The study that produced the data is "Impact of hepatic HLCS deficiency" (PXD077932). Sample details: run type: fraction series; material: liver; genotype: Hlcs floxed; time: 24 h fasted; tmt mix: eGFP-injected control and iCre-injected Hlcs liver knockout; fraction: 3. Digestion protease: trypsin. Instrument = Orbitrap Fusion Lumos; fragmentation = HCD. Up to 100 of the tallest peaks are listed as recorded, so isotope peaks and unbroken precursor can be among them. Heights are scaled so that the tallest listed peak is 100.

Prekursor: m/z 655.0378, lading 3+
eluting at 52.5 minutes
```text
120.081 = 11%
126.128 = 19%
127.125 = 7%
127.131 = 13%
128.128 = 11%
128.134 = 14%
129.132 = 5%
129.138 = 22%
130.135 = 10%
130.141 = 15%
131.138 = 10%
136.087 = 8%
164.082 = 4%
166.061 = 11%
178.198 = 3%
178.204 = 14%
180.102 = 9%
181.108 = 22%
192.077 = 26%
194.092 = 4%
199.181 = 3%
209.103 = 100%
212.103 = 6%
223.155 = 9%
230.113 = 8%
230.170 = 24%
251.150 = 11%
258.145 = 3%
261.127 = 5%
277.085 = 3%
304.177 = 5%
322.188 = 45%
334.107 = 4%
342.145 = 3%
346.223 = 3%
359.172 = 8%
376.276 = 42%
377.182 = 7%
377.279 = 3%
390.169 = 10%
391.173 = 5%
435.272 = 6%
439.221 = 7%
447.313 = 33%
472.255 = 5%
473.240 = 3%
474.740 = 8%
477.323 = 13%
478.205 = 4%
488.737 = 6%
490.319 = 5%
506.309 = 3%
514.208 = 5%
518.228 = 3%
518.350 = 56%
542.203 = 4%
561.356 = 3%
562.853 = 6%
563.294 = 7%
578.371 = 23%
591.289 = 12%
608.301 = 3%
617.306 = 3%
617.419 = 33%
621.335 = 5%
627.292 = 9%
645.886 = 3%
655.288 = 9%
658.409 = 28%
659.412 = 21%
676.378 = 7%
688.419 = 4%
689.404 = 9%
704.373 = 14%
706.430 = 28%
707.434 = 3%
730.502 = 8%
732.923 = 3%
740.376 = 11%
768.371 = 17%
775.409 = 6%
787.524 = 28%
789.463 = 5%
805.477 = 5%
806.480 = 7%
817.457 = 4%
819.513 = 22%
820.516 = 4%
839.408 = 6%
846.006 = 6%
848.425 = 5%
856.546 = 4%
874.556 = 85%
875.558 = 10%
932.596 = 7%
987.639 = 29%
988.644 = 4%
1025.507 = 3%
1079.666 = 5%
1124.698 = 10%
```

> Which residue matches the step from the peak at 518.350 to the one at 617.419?
It works out to 99.069, which fits valine (V) (residue mass 99.068).

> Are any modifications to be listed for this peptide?
Yes, oxidation on M7 and a TMT 6/10/11-plex tag on K17.

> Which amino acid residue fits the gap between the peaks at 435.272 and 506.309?
Here the gap is 71.037, a match for alanine (A) with its residue mass of 71.037.

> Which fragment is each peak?
* 376.28 = y1
* 447.31 = y2
* 518.35 = y3
* 617.42 = y4
* 730.50 = y5
* 787.52 = y6
* 874.56 = y7
* 987.64 = y8
* 1124.70 = y9
* 562.85 = y9^2
* 209.10 = b2
* 322.19 = b3
* 435.27 = b4
* 506.31 = b5
* 621.34 = b6
* 768.37 = b7
* 839.41 = b8
* 488.74 = b9^2
* 617.31 = b12^2
* 856.55 = y7-18
* 304.18 = b3-18
* 704.37 = b7-64
* 775.41 = b8-64
* 608.30 = b12-18^2
* 181.11 = a2
* 740.38 = a7
* 223.16 = int HL-28
* 251.15 = int HL
* 258.15 = int ISG
* 334.11 = int ADM[Oxidation]
* 230.17 = whole tag
* 126.13 = reporter ion
* 127.13 = reporter ion
* 127.13 = reporter ion
* 128.13 = reporter ion
* 128.13 = reporter ion
* 129.13 = reporter ion
* 129.14 = reporter ion
* 130.14 = reporter ion
* 130.14 = reporter ion
* 131.14 = reporter ion
* 377.28 = y1 iso1
* 875.56 = y7 iso1
* 988.64 = y8 iso1

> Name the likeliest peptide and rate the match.
- AHLLADM[Oxidation]AHISGLVAAK[TMT6plex]: 99%

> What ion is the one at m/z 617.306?
The peak at m/z 617.306 is the ion b12^2, which here means the first 12 residues (AHLLADMAHISG), charge 2+.

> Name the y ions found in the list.
y1, y2, y3, y4, y5, y6, y7, y8 and y9.